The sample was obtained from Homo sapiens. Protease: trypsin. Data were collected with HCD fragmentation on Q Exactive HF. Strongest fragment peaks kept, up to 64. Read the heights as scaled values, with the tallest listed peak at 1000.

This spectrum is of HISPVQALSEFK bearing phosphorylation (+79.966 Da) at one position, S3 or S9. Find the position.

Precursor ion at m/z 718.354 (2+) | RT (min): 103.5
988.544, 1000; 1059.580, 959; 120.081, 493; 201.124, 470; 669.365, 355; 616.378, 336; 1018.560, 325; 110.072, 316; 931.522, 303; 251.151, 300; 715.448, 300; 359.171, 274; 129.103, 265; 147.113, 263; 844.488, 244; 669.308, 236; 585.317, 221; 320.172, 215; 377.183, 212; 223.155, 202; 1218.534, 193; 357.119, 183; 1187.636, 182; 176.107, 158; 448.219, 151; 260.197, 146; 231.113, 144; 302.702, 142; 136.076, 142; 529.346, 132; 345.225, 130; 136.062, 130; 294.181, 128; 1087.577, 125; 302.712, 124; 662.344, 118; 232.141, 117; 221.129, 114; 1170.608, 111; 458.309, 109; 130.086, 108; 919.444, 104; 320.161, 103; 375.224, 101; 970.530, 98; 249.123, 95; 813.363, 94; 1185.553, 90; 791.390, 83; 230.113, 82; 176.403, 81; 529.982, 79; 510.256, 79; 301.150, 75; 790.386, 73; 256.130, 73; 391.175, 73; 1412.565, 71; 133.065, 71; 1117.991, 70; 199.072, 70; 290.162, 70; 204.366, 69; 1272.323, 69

HIS(+79.97)PVQALSEFK, with S3 as the site. y4 at 510.256, b7 at 813.363 and y9 at 1018.560: consistent with S3, not with S9.

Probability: 99%
Interpreted peaks: imm F 120.081; parent-H3PO4++ 669.365; y9 1018.560; imm H 110.072; b2 251.151; y1-H2O 129.103; y1 147.113; b3-H3PO4 320.172; a2 223.155; y2 294.181; y10-H3PO4 1087.577; y1-NH3 130.086; b7 813.363; y10 1185.553; y4 510.256